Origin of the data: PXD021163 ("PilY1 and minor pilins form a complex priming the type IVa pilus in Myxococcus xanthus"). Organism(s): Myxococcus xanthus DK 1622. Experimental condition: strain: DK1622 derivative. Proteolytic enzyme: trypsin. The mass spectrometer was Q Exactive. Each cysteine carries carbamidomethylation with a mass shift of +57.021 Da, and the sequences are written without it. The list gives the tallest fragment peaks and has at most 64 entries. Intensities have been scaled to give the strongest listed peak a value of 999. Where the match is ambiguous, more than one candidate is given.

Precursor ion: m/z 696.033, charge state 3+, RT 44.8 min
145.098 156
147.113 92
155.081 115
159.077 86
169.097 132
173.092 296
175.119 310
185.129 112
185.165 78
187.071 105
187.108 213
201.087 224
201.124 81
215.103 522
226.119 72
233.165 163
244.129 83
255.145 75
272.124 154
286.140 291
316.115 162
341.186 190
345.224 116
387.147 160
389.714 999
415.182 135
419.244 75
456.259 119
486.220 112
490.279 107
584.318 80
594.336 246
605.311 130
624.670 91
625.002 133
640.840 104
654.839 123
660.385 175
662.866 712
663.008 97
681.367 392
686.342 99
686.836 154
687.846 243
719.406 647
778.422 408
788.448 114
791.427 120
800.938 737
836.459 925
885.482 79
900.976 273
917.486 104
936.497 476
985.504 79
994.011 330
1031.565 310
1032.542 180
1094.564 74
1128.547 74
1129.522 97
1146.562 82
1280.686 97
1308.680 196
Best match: VDAEAYLHRPGVPPGAPSPR 99%
PTMs: none
Explained intensity: 79%
Protein: Aminopeptidase N (MXAN_5137, Q1D232)
Protein positions: 428-447
Species: Myxococcus xanthus
Residues the ladder does not order: P10-G11, G15-A16, P17-P19
Ion assignments:
int PG: 155.08
int DA-CO: 159.08
int AP: 169.10
int AE-CO: 173.09
y1: 175.12
int DA: 187.07
a2: 187.11
int AE: 201.09
b2: 215.10
int PGA: 226.12
y2-NH3: 255.15
int AEA: 272.12
b3: 286.14
int DAE: 316.12
y7++: 341.19
y8++: 389.71
b4: 415.18
y4: 456.26
b5: 486.22
y6: 584.32
y12++: 594.34
b11++: 605.31
y18+++: 624.67
y18+++ M+1: 625.00
b12++: 654.84
y13++: 662.87
y19+++: 663.01
y7: 681.37
y14++: 719.41
y8: 778.42
y15++: 800.94
y16++: 836.46
y17++: 900.98
y10-NH3: 917.49
y18++: 936.50
y19-NH3++: 985.50
y19++: 994.01
y11: 1031.57
b12: 1308.68